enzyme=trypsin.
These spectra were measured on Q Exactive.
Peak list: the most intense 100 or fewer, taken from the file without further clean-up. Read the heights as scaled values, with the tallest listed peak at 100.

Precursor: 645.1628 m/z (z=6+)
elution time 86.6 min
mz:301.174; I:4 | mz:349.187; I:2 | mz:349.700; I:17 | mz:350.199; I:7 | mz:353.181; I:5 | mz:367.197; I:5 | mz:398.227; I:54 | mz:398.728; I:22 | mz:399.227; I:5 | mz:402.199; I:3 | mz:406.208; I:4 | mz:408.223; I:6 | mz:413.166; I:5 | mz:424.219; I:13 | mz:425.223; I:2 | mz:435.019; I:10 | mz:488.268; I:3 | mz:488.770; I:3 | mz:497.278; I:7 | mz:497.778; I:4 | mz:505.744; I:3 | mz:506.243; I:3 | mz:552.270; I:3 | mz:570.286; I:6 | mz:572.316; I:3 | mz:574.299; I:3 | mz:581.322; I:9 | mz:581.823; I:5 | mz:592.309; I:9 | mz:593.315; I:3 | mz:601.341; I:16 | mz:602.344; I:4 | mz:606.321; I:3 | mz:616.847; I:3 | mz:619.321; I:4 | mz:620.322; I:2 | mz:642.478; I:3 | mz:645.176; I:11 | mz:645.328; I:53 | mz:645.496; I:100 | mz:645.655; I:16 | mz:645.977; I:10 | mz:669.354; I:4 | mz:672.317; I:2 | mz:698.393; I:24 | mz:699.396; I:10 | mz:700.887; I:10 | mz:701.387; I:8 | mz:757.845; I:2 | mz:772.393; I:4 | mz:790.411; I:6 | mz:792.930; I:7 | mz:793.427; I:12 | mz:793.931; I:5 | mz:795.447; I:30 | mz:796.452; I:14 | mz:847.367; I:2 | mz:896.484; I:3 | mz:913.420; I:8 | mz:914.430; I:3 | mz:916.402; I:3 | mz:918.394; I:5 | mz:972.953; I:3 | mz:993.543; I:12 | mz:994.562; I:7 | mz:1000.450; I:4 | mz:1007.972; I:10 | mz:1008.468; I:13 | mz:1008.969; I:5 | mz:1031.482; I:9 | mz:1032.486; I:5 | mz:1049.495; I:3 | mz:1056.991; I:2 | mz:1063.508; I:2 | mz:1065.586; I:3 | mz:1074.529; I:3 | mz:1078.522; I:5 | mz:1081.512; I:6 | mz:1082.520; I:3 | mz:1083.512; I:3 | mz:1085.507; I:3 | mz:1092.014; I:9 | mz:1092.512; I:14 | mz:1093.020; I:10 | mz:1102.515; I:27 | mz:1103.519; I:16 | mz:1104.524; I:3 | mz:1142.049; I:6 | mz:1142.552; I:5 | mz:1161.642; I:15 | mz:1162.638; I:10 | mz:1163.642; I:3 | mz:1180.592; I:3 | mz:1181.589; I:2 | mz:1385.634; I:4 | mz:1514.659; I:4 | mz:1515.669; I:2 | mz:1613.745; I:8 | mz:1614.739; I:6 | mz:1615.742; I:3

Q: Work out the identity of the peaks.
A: 398.227 is y_8(2+); 795.447 is y_8; 1102.515 is b_10; 698.393 is y_7; 398.728 is y_8(2+) 13C; 349.700 is y_7(2+); 1103.519 is b_10 13C; 601.341 is y_6; 1161.642 is y_12; 1092.512 is b_21(2+) 13C; 796.452 is y_8 13C; 1008.468 is b_19(2+) 13C; 424.219 is int PSPAA; 993.543 is y_10; 793.427 is y_17(2+) 13C; 699.396 is y_7 13C; 1162.638 is y_12 13C; 1007.972 is b_19(2+); 1093.020 is b_21(2+) 13C2; 700.887 is y_15(2+); 581.322 is y_12(2+); 1092.014 is b_21(2+); 1031.482 is b_9; 1613.745 is b_15; 701.387 is y_15(2+) 13C; 497.278 is y_10(2+); 350.199 is y_7(2+) 13C; 792.930 is y_17(2+); 408.223 is int PAAPA; 1614.739 is b_15 13C; 581.823 is y_12(2+) 13C; 1008.969 is b_19(2+) 13C2; 353.181 is int PSPA; 367.197 is int PAPT; 1032.486 is b_9 13C; 793.931 is y_17(2+) 13C2; 413.166 is int PEGE; 399.227 is y_8(2+) 13C2; 619.321 is b_5; 1514.659 is b_14; 602.344 is y_6 13C; 301.174 is y_6(2+); 497.778 is y_10(2+) 13C; 1385.634 is b_13; 402.199 is int KSDA; 1104.524 is b_10 13C2; 616.847 is y_13(2+); 572.316 is y_12-H2O(2+); 1074.529 is a_10; 1615.742 is b_15 13C2; 1163.642 is y_12 13C2; 488.268 is y_10-H2O(2+); 488.770 is y_10-H2O(2+) 13C; 896.484 is y_9; 620.322 is b_5 13C; 672.317 is b_19(3+); 1515.669 is b_14 13C; 757.845 is b_14(2+); 425.223 is int PSPAA 13C

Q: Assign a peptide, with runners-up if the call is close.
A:
1. LADYRPEGEAPGEEVKSDAPAVPSPAAPAPTPPPSGGKR - 99%

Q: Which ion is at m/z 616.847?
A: The identity of the m/z 616.847 peak is y_13(2+): the last 13 residues (APAPTPPPSGGKR), charge 2+.